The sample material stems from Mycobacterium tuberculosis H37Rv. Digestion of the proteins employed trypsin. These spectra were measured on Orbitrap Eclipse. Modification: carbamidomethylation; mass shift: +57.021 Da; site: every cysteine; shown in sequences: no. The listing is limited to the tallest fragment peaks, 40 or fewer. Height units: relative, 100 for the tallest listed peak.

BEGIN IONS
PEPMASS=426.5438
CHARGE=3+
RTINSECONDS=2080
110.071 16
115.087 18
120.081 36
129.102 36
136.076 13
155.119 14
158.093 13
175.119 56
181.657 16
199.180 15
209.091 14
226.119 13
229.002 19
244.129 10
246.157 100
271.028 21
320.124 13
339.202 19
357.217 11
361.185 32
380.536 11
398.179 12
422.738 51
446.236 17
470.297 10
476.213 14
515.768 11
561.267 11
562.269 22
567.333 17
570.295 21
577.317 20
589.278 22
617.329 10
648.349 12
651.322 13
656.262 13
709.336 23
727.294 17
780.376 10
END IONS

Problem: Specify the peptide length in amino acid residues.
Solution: 11 residues in total.

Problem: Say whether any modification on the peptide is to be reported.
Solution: Yes. On the peptide: oxidation on M7.

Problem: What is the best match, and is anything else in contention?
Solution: DKLLANM[Oxidation]DDAR - 0.99

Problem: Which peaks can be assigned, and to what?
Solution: 246.157: y2 | 175.119: y1 | 361.185: y3 | 339.202: b3-H2O | 476.213: y4 | 226.119: b2-H2O | 158.093: y1-NH3 | 357.217: b3 | 470.297: b4 | 244.129: b2

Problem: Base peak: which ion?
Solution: The identity of the m/z 246.157 peak is y2: the last 2 residues (AR), charge 1+.